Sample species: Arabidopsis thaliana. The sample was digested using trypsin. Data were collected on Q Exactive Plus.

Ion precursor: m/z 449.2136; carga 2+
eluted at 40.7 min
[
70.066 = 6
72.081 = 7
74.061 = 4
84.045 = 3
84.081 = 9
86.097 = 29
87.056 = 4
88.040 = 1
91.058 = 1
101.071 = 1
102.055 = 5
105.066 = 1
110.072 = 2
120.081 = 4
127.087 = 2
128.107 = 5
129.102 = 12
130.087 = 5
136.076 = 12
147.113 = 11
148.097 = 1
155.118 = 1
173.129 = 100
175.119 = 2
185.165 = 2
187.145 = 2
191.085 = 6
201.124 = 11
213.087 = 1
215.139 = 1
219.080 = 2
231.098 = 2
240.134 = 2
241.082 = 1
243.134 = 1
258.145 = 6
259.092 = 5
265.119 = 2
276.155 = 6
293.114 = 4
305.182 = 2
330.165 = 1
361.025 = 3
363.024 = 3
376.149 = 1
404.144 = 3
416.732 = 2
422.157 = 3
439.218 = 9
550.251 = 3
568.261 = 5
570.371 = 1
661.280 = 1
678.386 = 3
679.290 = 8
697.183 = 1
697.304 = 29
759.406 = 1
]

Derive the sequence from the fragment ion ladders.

Neutral mass 896.413 Da (precursor m/z 449.2136, 2+).

Here is the y series, read from the C-terminus and starting from water plus a proton (19.018):
y1 147.113: +128.095 = K
y2 276.155: +129.042 = E
y3 439.218: +163.063 = Y
y4 568.261: +129.043 = E
y5 697.304: +129.043 = E
Spacing between the final y ion and MH+: 200.12 = a gap that could be L/I + S, or T + V

b ladder, starting at 1.007 for a proton, read from the N-terminus:
b2 201.124: +200.117 = a gap that could be L/I + S, or T + V
b3 330.165: +129.041 = E

So far the sequence reads (200.117 Da)EEYEK, with masses in place of the unread parts.

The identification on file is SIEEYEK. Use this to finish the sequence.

200.117 = SI (calculated 200.116)
Whole peptide: calculated 896.413 Da, measured 896.413.

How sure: 0.99
Ions assigned: y1 at 147.113 | y2 at 276.155 | y3 at 439.218 | y4 at 568.261 | y5 at 697.304 | b2 at 201.124 | b3 at 330.165 | y1-18 at 129.102 | y1-17 at 130.087 | y2-18 at 258.145 | y4-18 at 550.251 | y5-18 at 679.290 | a2 at 173.129 | internal IE-28 at 215.139 | internal EE-28 at 231.098 | internal EE-18 at 241.082 | internal IE at 243.134 | internal EE at 259.092 | internal EY-28 at 265.119 | internal EY at 293.114 | internal EEY-18 at 404.144 | internal EEY at 422.157 | imm. E-18 at 84.045 | imm. K-17 at 84.081 | imm. L/I at 86.097 | imm. E at 102.055 | imm. Y at 136.076